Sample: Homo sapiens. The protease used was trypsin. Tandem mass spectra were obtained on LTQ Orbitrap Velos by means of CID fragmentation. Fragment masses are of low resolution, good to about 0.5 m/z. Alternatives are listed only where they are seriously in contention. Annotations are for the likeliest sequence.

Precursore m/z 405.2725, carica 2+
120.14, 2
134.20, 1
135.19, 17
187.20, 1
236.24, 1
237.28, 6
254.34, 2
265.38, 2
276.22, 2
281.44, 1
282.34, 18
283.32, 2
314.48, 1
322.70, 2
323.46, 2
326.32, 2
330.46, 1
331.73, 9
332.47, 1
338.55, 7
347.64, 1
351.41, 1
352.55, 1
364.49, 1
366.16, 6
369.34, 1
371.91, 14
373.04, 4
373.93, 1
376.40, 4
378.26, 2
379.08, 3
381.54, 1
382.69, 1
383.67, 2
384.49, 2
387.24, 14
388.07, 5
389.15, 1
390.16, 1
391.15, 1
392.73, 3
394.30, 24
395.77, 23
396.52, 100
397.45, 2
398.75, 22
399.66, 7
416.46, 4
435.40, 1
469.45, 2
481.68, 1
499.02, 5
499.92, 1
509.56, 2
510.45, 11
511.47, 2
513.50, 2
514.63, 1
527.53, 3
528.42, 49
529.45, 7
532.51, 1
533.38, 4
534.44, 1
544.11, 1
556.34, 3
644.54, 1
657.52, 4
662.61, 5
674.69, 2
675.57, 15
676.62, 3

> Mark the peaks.
394.30 y4; 528.42 y5; 662.61 y6; 331.73 y6 2+; 282.34 b2; 416.46 b3; 657.52 b6; 135.19 y1-H2O; 376.40 y4-H2O; 510.45 y5-H2O; 396.52 prec-H2O 2+; 529.45 y5 M+1

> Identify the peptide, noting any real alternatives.
  FK[Label:13C(6)]K[Label:13C(6)]PGSK[Label:13C(6)] [98%]

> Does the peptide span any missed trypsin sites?
Count: 0.

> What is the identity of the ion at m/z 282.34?
You are looking at b2 at m/z 282.34, which corresponds to the first 2 residues (FK), charge 1+.